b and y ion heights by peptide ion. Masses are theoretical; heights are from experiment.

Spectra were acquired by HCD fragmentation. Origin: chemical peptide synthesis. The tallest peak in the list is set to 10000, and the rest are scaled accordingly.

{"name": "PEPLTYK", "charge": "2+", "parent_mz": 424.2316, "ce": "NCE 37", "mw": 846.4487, "msms": {"147.113": [10000, "y1"], "227.103": [7500, "b2"], "310.176": [10000, "y2"], "311.184": [1400, "y5 2+"], "324.155": [800, "b3"], "411.224": [9502, "y3"], "437.239": [500, "b4"], "524.308": [3201, "y4"], "538.287": [100, "b5"], "621.361": [7402, "y5"], "750.403": [400, "y6"]}}

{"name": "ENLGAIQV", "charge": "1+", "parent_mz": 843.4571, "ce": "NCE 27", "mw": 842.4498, "msms": {"244.093": [2000, "b2"], "246.145": [4299, "y2"], "357.177": [1600, "b3"], "359.229": [3201, "y3"], "414.198": [1200, "b4"], "485.235": [10000, "b5"], "487.287": [700, "y5"], "598.320": [5601, "b6"], "600.372": [1300, "y6"]}}

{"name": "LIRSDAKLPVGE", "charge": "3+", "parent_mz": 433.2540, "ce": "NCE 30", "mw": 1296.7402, "msms": {"148.060": [8999, "y1"], "205.082": [10000, "y2"], "227.175": [400, "b2"], "293.171": [200, "b5 2+"], "304.150": [300, "y3"], "383.277": [500, "b3"], "392.737": [900, "b7 2+"], "401.203": [1700, "y4"], "449.279": [3201, "b8 2+"], "497.806": [2900, "b9 2+"], "514.287": [400, "y5"], "536.293": [1899, "y10 2+"], "547.340": [2000, "b10 2+"], "575.851": [800, "b11 2+"], "585.336": [2700, "b5"], "592.835": [2800, "y11 2+"], "642.382": [300, "y6"], "656.373": [1500, "b6"], "713.419": [200, "y7"], "784.468": [2700, "b7"], "897.552": [1801, "b8"]}}

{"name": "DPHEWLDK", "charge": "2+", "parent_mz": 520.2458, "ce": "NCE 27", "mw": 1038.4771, "msms": {"147.113": [700, "y1"], "213.087": [100, "b2"], "262.140": [500, "y2"], "350.146": [200, "b3"], "375.224": [100, "y3"], "414.206": [6401, "y6 2+"], "462.732": [10000, "y7 2+"], "561.303": [300, "y4"], "690.346": [900, "y5"], "778.352": [400, "b6"], "827.405": [700, "y6"]}}

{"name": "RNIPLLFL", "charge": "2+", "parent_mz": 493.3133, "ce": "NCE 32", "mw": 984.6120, "msms": {"132.102": [1000, "y1"], "241.148": [500, "b4 2+"], "271.151": [100, "b2"], "279.170": [2800, "y2"], "384.235": [1000, "b3"], "594.372": [5298, "b5"], "707.456": [10000, "b6"], "854.525": [1500, "b7"]}}

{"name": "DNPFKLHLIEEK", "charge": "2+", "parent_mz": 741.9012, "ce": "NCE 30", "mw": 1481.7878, "msms": {"147.113": [1899, "y1"], "230.077": [3101, "b2"], "276.155": [3301, "y2"], "327.130": [1600, "b3"], "405.198": [1600, "y3"], "426.722": [300, "b7 2+"], "474.198": [400, "b4"], "483.264": [300, "b8 2+"], "518.282": [2300, "y4"], "578.840": [400, "y9 2+"], "604.327": [300, "b10 2+"], "627.366": [10000, "y10 2+"], "631.366": [1500, "y5"], "668.848": [400, "b11 2+"], "684.388": [3701, "y11 2+"], "715.377": [1300, "b6"], "768.425": [3301, "y6"], "852.436": [900, "b7"], "881.509": [4500, "y7"], "965.520": [1200, "b8"], "1009.604": [2300, "y8"], "1078.604": [1500, "b9"], "1156.672": [1200, "y9"], "1207.647": [1000, "b10"], "1253.725": [1300, "y10"]}}

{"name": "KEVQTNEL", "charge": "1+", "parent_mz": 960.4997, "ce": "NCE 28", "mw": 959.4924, "msms": {"357.213": [1700, "b3"], "375.187": [1500, "y3"], "485.272": [4900, "b4"], "586.320": [5000, "b5"], "604.294": [3401, "y5"], "700.362": [3799, "b6"], "703.362": [1300, "y6"], "829.405": [10000, "b7"]}}

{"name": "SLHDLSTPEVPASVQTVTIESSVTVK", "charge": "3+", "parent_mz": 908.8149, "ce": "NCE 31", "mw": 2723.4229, "msms": {"147.113": [2200, "y1"], "201.123": [900, "b2"], "246.181": [700, "y2"], "338.182": [1400, "b3"], "347.229": [3201, "y3"], "446.297": [800, "y4"], "453.209": [2600, "b4"], "533.329": [1899, "y5"], "566.293": [5298, "b5"], "588.798": [1500, "b11 2+"], "620.361": [4299, "y6"], "653.325": [2200, "b6"], "749.404": [5898, "y7"], "754.373": [2800, "b7"], "781.396": [800, "b15 2+"], "823.454": [1100, "y16 2+"], "862.488": [3501, "y8"], "963.536": [10000, "y9"], "980.468": [4500, "b9"], "1062.604": [4399, "y10"], "1079.537": [9502, "b10"], "1163.652": [2600, "y11"], "1291.710": [1600, "y12"], "1334.659": [800, "b13"], "1645.901": [900, "y16"]}}

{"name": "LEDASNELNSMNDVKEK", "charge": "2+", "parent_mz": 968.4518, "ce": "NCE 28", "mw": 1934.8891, "msms": {"147.113": [1500, "y1"], "243.134": [2500, "b2"], "276.155": [3501, "y2"], "358.161": [4500, "b3"], "404.250": [6499, "y3"], "429.198": [2500, "b4"], "503.319": [3999, "y4"], "516.230": [1000, "b5"], "618.346": [1500, "y5"], "630.273": [1500, "b6"], "710.840": [500, "y12 2+"], "732.389": [3999, "y6"], "754.357": [3501, "y13 2+"], "759.316": [3000, "b7"], "789.875": [5498, "y14 2+"], "847.388": [7998, "y15 2+"], "863.429": [3000, "y7"], "872.400": [2500, "b8"], "911.910": [2000, "y16 2+"], "950.461": [7998, "y8"], "986.443": [1000, "b9"], "1064.504": [10000, "y9"], "1177.588": [7002, "y10"], "1306.631": [3501, "y11"], "1420.674": [2500, "y12"], "1433.585": [500, "b13"], "1507.706": [2000, "y13"]}}

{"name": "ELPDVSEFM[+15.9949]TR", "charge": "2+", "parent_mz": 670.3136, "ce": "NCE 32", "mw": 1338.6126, "msms": {"175.119": [600, "y1"], "243.134": [1200, "b2"], "276.167": [600, "y2"], "423.202": [700, "y3"], "443.210": [100, "y7 2+"], "549.250": [9102, "y9 2+"], "554.282": [100, "b5"], "570.270": [2900, "y4"], "605.792": [200, "y10 2+"], "699.313": [2600, "y5"], "786.345": [10000, "y6"], "885.413": [4800, "y7"], "1000.440": [4399, "y8"], "1097.493": [3501, "y9"]}}

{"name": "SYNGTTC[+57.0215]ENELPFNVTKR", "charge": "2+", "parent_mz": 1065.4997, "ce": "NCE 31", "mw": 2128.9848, "msms": {"175.119": [1600, "y1"], "251.103": [500, "b2"], "303.214": [400, "y2"], "365.146": [200, "b3"], "404.262": [1801, "y3"], "422.167": [400, "b4"], "503.330": [600, "y4"], "617.373": [800, "y5"], "764.441": [300, "y6"], "804.396": [200, "y13 2+"], "861.494": [10000, "y7"], "883.431": [600, "y15 2+"], "913.336": [200, "b8"], "940.452": [800, "y16 2+"], "974.578": [2000, "y8"], "1103.621": [800, "y9"], "1156.421": [400, "b10"], "1217.664": [1400, "y10"], "1269.505": [200, "b11"], "1346.706": [700, "y11"], "1506.737": [500, "y12"], "1607.785": [400, "y13"]}}

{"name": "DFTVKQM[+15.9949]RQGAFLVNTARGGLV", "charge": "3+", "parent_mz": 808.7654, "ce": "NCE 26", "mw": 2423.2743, "msms": {"263.103": [789, "b2"], "364.150": [1053, "b3"], "673.399": [1053, "y7"], "713.351": [526, "b12 2+"], "769.893": [789, "b13 2+"], "779.944": [263, "y15 2+"], "787.442": [10000, "y8"], "819.427": [789, "b14 2+"], "853.462": [263, "y16 2+"], "876.448": [526, "b15 2+"], "886.510": [1316, "y9"], "917.491": [1316, "y17 2+"], "981.539": [1578, "y18 2+"], "999.595": [789, "y10"], "1031.073": [526, "y19 2+"], "1040.542": [263, "b18 2+"], "1081.597": [526, "y20 2+"], "1146.663": [526, "y11"]}}